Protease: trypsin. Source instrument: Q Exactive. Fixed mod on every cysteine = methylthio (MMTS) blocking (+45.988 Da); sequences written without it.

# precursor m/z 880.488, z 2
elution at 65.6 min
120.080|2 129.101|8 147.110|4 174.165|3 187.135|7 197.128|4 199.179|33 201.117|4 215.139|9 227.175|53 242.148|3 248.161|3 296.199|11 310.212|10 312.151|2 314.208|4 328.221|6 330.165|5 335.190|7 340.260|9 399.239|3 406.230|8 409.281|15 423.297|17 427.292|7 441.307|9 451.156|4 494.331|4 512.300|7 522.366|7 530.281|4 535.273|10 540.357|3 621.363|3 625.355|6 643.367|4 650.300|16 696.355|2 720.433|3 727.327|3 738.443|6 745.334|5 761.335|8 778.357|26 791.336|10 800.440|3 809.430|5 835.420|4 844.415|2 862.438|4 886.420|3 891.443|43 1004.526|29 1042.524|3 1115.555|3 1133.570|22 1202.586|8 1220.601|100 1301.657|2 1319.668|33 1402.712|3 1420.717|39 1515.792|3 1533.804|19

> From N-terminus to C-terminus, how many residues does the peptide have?
16 residues in total.

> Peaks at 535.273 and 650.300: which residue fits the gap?
Subtraction gives 115.027, which matches the residue mass of aspartate (D) (115.027).

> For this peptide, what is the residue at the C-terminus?
Lysine, symbol K.

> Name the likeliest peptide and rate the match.
* ILLTVSEIIQDEASTK - 0.99

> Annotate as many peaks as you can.
248.161 y2
335.190 y3
406.230 y4
535.273 y5
650.300 y6
778.357 y7
891.443 y8
1004.526 y9
1133.570 y10
1220.601 y11
1319.668 y12
1420.717 y13
1533.804 y14
227.175 b2
340.260 b3
441.307 b4
129.101 y1-H2O
761.335 y7-NH3
1115.555 y10-H2O
1202.586 y11-H2O
1301.657 y12-H2O
1402.712 y13-H2O
1515.792 y14-H2O
423.297 b4-H2O
522.366 b5-H2O
738.443 b7-H2O
199.179 a2
197.128 internal-LT-H2O
215.139 internal-LT
242.148 internal-IQ
296.199 internal-LTV-H2O
310.212 internal-LLT-H2O
314.208 internal-LTV
328.221 internal-LLT
330.165 internal-SEI
427.292 internal-LLTV

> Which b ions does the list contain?
b2, b3 and b4.